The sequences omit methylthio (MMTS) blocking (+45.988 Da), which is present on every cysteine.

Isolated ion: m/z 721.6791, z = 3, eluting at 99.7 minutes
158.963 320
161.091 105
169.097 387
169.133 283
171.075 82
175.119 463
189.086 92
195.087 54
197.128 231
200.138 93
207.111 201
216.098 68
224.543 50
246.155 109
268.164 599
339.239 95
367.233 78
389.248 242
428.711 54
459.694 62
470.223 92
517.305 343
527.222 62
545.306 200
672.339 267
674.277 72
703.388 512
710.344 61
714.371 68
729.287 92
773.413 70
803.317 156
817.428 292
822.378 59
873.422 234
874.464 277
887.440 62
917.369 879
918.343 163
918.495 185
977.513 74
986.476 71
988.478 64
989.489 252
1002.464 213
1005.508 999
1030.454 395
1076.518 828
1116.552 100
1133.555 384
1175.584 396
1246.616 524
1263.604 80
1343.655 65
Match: TSSNHFENIQSTNWQTLR
Match probability: 99%
Precursor error: +0.6 ppm
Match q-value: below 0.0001
Source protein: Glutamate--cysteine ligase (GSH1, P32477)
Residues: 432-449
Taxon: Saccharomyces cerevisiae
Observed mass: 2162.015 Da
Residues whose order the peaks leave open: T1-S2, S3-N4, S11-T12, T16-L17
Identified fragments:
161.091 → a2
171.075 → b2-H2O
175.119 → y1
189.086 → b2
216.098 → int QS
389.248 → y3
517.305 → y4
527.222 → b5
672.339 → y11-NH3^2
674.277 → b6
703.388 → y5
803.317 → b7
817.428 → y6
887.440 → y14^2
917.369 → b8
988.478 → y8-NH3
1002.464 → a9
1005.508 → y8
1030.454 → b9
1116.552 → y9-NH3
1133.555 → y9
1343.655 → y11-NH3
Likely interfering peptide: VPAVSDTVEQLER (2+), giving b2 197.128, b3 268.164, b4 367.233, y6 773.413, y7 874.464, y8 989.489, y9 1076.518, y10 1175.584, y11 1246.616

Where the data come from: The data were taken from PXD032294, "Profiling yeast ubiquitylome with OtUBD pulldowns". Biological source: Saccharomyces cerevisiae. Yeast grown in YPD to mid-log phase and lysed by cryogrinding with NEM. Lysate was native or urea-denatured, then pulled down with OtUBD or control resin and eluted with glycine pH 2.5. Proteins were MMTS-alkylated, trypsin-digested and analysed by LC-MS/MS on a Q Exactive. The sample: material: whole cell lysate, affinity pulldown eluate; medium: YPD; time: mid-exponential phase. The digestion used trypsin. The measurements were made on Q Exactive.